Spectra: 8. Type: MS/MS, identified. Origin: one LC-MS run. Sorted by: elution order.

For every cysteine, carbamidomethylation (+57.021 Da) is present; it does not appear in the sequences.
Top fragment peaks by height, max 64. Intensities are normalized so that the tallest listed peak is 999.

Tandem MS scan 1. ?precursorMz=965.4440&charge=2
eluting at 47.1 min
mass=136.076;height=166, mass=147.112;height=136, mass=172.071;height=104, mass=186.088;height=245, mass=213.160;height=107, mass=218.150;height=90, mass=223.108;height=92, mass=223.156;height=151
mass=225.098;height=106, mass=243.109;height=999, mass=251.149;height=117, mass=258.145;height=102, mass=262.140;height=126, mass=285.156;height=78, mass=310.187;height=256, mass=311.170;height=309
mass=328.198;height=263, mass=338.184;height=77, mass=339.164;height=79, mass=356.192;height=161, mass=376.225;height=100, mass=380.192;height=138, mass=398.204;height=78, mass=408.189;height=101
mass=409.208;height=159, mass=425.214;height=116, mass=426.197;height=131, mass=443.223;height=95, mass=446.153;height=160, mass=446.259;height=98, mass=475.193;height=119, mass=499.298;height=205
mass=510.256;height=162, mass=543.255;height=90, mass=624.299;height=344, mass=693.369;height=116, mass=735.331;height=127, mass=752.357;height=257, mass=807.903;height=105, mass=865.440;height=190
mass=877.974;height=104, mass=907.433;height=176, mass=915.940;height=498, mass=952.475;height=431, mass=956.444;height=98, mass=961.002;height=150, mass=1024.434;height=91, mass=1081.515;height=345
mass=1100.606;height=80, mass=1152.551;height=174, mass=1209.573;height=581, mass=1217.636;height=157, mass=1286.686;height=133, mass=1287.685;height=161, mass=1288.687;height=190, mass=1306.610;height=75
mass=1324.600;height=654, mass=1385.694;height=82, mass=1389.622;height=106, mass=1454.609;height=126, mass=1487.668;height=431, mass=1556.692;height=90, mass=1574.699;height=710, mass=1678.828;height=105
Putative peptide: ANGLSYDGAESLQNTFDK
Chance of being right: 0.99
Bonds covered: 16 of 17 | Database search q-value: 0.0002
Fragment assignments:
136.076: imm. Y
147.112: y1
172.071: int(NG)
186.088: b2
225.098: b3-H2O
243.109: b3
258.145: int(GLS)
262.140: y2
285.156: int(NGL)
328.198: a4
338.184: b4-H2O
339.164: b4-NH3
356.192: b4
409.208: y3
425.214: b5-H2O
426.197: b5-NH3
443.223: b5
510.256: y4
624.299: y5
735.331: y6-NH3
752.357: y6
865.440: y7
952.475: y8
956.444: precursor-H2O 2+
1081.515: y9
1152.551: y10
1209.573: y11
1324.600: y12
1487.668: y13
1556.692: y14-H2O
1574.699: y14

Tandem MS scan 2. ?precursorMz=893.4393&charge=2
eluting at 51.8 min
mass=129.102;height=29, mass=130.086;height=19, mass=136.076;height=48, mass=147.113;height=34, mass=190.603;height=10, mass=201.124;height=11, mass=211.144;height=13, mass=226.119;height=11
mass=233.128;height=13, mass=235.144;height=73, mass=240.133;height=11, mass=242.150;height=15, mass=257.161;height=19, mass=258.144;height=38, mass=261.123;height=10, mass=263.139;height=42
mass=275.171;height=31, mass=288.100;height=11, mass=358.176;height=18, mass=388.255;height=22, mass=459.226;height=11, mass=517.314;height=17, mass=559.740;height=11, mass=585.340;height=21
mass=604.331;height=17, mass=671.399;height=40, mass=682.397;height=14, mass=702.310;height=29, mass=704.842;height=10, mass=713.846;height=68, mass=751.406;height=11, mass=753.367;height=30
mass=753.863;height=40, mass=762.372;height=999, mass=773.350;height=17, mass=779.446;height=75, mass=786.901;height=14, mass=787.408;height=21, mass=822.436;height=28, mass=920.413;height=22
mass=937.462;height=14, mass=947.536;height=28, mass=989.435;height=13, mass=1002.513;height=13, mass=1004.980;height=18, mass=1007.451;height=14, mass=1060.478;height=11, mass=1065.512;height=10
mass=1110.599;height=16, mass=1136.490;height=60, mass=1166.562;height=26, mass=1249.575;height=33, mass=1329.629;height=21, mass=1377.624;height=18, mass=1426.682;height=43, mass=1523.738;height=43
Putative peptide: YVPPYTQDAFSELQK
Chance of being right: 0.99
Bonds covered: 11 of 14 | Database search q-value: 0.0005
Fragment assignments:
129.102: y1-H2O
130.086: y1-NH3
136.076: imm. Y
147.113: y1
233.128: int(PY-CO)
235.144: a2
242.150: int(LQ)
257.161: y2-H2O
258.144: y2-NH3
261.123: int(PY)
263.139: b2
275.171: y2
358.176: int(PPY)
388.255: y3
459.226: int(PPYT)
604.331: y5
702.310: int(PPYTQD)
704.842: y12-H2O 2+
713.846: y12 2+
753.367: y13-H2O 2+
753.863: y13-NH3 2+
762.372: y13 2+
822.436: y7
937.462: y8
1065.512: y9
1166.562: y10
1329.629: y11
1426.682: y12
1523.738: y13

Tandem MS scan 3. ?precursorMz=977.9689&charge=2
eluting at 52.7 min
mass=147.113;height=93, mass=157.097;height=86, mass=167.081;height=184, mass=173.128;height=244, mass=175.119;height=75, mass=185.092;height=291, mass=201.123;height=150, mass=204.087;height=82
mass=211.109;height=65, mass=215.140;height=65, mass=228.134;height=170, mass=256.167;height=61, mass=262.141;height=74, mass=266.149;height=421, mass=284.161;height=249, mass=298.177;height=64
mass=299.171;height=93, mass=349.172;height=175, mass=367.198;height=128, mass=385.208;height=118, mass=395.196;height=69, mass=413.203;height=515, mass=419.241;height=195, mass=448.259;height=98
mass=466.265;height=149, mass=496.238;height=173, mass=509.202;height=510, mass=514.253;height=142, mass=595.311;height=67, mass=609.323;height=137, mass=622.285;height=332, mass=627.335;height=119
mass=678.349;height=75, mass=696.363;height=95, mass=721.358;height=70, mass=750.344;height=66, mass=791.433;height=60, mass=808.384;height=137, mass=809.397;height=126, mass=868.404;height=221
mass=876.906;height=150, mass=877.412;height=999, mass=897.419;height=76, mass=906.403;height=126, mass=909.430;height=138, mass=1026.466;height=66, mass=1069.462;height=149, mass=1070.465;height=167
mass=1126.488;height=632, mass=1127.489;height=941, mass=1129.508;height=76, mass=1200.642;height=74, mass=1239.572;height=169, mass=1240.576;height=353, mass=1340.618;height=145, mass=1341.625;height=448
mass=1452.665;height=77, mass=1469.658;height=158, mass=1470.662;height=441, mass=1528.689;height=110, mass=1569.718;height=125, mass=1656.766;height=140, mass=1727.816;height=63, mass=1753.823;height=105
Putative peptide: VQAQSSNTLEFTDDPFR
Chance of being right: 0.90
Bonds covered: 10 of 16 | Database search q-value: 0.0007
Fragment assignments:
175.119: y1
211.109: b2-NH3
228.134: b2
299.171: b3
419.241: y3
514.253: b5
750.344: y6
897.419: y7
1026.466: y8
1240.576: y10
1528.689: y13
1656.766: y14
1727.816: y15
Likely co-fragmented peptide: SLPSVETLGCTSVICSDK, 2+, precursor 976.97. Ions: y1 147.113, b2 201.123, y2 262.141, b3 298.177, y3 349.172, b4 385.208, y4 509.202, y5 622.285, y6 721.358, y7 808.384, y9 1069.462, y10 1126.488, y11 1239.572, y12 1340.618, y13 1469.658

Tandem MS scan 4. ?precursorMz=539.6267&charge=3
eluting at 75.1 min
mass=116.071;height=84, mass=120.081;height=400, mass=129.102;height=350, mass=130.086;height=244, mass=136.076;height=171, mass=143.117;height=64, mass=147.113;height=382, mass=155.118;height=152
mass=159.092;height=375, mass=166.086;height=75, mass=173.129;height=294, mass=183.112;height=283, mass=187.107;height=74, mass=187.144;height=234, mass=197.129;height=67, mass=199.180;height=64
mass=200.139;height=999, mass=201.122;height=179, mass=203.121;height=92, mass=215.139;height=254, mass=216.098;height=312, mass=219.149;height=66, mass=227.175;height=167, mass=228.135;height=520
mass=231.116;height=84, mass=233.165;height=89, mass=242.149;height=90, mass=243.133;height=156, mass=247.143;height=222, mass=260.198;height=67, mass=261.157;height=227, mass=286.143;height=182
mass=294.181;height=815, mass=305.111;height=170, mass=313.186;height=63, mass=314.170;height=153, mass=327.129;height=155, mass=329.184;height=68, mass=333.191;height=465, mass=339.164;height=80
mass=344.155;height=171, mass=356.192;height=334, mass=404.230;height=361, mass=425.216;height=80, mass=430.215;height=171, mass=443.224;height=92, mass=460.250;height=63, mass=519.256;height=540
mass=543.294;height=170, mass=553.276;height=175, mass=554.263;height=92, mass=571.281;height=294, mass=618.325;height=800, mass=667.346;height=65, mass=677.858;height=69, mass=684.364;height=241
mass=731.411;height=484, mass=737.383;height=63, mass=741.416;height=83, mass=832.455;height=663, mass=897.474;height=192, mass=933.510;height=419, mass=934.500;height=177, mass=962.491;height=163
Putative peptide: NLQSQITTLVDAWK
Chance of being right: 0.99
Bonds covered: 12 of 13 | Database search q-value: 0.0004
Fragment assignments:
129.102: y1-H2O
130.086: y1-NH3
147.113: y1
159.092: imm. W
187.144: int(IT-CO)
197.129: int(IT-H2O)
200.139: a2
215.139: int(IT)
216.098: int(QS)
228.135: b2
242.149: int(LQ)
329.184: int(LQS)
333.191: y2
339.164: b3-NH3
344.155: int(QSQ)
356.192: b3
404.230: y3
425.216: b4-H2O
443.224: b4
519.256: y4
553.276: b5-H2O
554.263: b5-NH3
571.281: b5
618.325: y5
667.346: b6-NH3
684.364: b6
731.411: y6
832.455: y7
933.510: y8

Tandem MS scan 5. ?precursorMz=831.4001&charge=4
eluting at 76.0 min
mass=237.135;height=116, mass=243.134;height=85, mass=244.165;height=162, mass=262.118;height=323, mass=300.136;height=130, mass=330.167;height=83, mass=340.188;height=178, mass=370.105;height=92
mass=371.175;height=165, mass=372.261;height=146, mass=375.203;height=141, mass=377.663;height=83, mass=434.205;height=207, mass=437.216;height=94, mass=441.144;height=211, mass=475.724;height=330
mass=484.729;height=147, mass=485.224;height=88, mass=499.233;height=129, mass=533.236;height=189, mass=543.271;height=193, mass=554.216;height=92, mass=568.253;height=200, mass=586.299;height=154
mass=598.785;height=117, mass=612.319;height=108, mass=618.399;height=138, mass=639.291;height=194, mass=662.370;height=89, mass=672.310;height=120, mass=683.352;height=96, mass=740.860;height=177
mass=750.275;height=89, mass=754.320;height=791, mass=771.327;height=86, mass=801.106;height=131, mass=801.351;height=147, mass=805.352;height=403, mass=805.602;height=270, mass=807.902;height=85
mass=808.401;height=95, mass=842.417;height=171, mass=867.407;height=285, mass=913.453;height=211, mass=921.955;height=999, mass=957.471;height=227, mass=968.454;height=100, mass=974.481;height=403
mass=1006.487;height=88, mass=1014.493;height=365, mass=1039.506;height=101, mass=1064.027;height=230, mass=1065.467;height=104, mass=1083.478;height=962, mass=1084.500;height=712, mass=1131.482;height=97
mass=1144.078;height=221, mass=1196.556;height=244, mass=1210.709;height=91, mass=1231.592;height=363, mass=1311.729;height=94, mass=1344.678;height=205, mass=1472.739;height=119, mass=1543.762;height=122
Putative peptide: HVEAMADLTDIVNAPMAAQLFGNAGIEHMQK
Chance of being right: 0.90
Bonds covered: 21 of 30 | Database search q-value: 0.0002
Fragment assignments:
237.135: b2
243.134: int(IE)
300.136: int(APM)
330.167: int(DLT)
371.175: int(APMA)
377.663: b7 2+
434.205: b8 2+
437.216: b4
475.724: b9-H2O 2+
484.729: b9 2+
499.233: int(PMAAQ)
533.236: b10-H2O 2+
543.271: y4
568.253: b5
598.785: b11 2+
612.319: int(PMAAQL)
639.291: b6
672.310: y5
740.860: b14 2+
754.320: b7
807.902: y15 2+
808.401: y15 2+ isotope
842.417: y7
867.407: b8
913.453: y8
921.955: y17 2+
957.471: y18 2+
968.454: b9
1014.493: y19 2+
1064.027: y20 2+
1065.467: b10-H2O
1083.478: b10
1196.556: b11
1231.592: y11
1344.678: y12
1472.739: y13
1543.762: y14

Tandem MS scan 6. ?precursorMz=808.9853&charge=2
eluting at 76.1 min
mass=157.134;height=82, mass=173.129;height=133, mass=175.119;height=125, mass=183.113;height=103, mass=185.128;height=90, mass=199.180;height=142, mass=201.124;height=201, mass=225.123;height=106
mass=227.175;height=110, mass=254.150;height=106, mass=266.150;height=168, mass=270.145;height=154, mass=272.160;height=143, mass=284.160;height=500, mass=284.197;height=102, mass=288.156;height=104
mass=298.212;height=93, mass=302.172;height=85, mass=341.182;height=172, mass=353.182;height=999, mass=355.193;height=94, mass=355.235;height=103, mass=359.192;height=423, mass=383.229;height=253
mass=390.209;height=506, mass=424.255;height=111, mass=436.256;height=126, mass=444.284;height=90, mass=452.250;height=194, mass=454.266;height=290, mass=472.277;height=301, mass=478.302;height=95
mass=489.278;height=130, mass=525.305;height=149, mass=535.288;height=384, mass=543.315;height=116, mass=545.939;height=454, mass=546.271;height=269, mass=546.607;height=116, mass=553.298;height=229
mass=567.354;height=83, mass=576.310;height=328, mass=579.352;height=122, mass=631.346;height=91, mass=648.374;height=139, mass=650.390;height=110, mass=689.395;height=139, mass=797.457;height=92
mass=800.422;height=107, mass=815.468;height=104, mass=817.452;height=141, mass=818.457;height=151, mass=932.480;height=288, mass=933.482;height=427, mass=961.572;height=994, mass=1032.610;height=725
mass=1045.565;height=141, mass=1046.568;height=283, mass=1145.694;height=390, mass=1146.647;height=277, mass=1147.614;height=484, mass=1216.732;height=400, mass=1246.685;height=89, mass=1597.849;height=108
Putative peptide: ISTVAIAPTLATFLAK
Chance of being right: 0.99
Bonds covered: 9 of 15 | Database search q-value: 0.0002
Fragment assignments:
173.129: a2
183.113: b2-H2O
201.124: b2
254.150: int(TVA-H2O)
270.145: int(APT)
272.160: int(TVA)
284.160: b3-H2O
284.197: int(VAI)
288.156: int(STV)
302.172: b3
355.235: int(VAIA)
359.192: int(STVA)
383.229: b4-H2O
444.284: a5
454.266: b5-H2O
472.277: b5
478.302: y4
567.354: b6-H2O
579.352: y5
631.346: int(PTLATF)
650.390: y6
961.572: y9
1032.610: y10
1145.694: y11
1216.732: y12
Likely co-fragmented peptide: QLQVTLDQLSVSQR, 2+, precursor 807.95. Ions: y1 175.119, y3 390.209, y4 489.278, y5 576.310, y6 689.395, y7 817.452, y8 932.480, y9 1045.565

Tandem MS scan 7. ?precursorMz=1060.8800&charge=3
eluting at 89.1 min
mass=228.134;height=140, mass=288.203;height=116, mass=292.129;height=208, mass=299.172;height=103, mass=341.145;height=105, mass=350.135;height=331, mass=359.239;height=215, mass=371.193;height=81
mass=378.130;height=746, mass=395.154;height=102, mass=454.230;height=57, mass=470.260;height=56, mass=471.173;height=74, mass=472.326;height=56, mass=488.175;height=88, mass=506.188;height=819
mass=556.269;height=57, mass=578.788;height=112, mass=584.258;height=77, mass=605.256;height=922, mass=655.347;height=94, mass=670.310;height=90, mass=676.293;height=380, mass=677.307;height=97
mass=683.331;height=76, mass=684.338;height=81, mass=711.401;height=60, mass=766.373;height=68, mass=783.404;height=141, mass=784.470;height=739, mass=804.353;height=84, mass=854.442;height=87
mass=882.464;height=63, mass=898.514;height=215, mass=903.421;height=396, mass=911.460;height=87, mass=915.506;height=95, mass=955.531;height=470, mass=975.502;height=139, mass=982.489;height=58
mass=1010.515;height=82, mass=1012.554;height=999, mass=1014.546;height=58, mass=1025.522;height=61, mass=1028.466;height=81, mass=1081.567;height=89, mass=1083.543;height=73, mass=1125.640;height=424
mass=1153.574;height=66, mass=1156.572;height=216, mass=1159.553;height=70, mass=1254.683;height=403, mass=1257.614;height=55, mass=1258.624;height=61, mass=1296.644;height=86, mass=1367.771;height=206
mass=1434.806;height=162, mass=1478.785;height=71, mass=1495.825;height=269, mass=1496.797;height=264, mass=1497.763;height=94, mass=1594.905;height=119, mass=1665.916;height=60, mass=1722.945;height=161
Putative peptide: (ac)-GDYQVAQVQQDALGAVQLELGGNPNTLALR
Chance of being right: 0.99
Bonds covered: 21 of 29 | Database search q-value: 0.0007
Fragment assignments:
228.134: int(QV)
288.203: y2
292.129: int(YQ)
299.172: int(QVA)
350.135: a3
359.239: y3
371.193: int(QLE)
378.130: b3
470.260: int(VQLE)
472.326: y4
488.175: b4-H2O
506.188: b4
605.256: b5
676.293: b6
784.470: y7
804.353: b7
898.514: y8
903.421: b8
955.531: y9
1012.554: y10
1125.640: y11
1159.553: b10
1254.683: y12
1367.771: y13
1478.785: y14-NH3
1495.825: y14
1594.905: y15
1665.916: y16
1722.945: y17

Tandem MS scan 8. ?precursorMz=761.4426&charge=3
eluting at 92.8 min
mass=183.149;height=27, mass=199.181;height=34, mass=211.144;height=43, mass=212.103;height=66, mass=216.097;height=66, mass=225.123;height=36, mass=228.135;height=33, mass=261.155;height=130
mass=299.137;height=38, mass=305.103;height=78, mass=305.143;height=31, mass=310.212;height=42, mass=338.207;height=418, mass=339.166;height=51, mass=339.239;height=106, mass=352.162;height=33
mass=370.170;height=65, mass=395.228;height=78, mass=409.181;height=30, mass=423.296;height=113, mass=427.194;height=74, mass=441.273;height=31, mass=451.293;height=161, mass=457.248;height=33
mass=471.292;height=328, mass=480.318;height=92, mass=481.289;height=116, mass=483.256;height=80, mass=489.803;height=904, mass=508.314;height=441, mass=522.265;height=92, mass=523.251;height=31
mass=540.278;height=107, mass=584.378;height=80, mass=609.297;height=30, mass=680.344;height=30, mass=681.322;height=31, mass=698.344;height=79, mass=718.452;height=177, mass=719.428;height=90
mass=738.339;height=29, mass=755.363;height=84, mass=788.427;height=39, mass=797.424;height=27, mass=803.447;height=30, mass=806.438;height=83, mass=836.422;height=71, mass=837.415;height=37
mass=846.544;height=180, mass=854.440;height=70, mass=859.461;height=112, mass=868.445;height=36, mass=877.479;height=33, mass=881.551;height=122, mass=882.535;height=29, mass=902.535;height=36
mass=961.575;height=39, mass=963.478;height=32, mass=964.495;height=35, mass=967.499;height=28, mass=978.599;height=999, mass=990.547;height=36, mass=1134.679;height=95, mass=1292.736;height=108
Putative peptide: (pyro)-QLLLGPNSAISAGVPPSILPLKN
Chance of being right: 0.99
Bonds covered: 13 of 22 | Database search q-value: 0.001
Fragment assignments:
183.149: int(LP-CO)
211.144: int(LP)
212.103: int(PN)
216.097: int(SAG)
225.123: b2
228.135: int(AGV)
261.155: y2
299.137: int(PNS)
310.212: a3
338.207: b3
339.239: int(PLK)
370.170: int(PNSA)
395.228: int(PPSI)
423.296: a4
441.273: y8 2+
451.293: b4
471.292: y4
480.318: a5
481.289: y9-NH3 2+
483.256: int(PNSAI)
489.803: y9 2+
508.314: b5
584.378: y5
788.427: b8-H2O
806.438: b8
859.461: b9-H2O
877.479: b9
881.551: y8
961.575: y9-NH3
978.599: y9
990.547: b10
1134.679: y11
1292.736: y13

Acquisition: The specimen is from Psylliodes chrysocephalus. Conditions of this sample: material: whole body, adult females (pool of 4). Digestion protease: trypsin. Mass spectrometer: Q Exactive. Fragmentation method: HCD.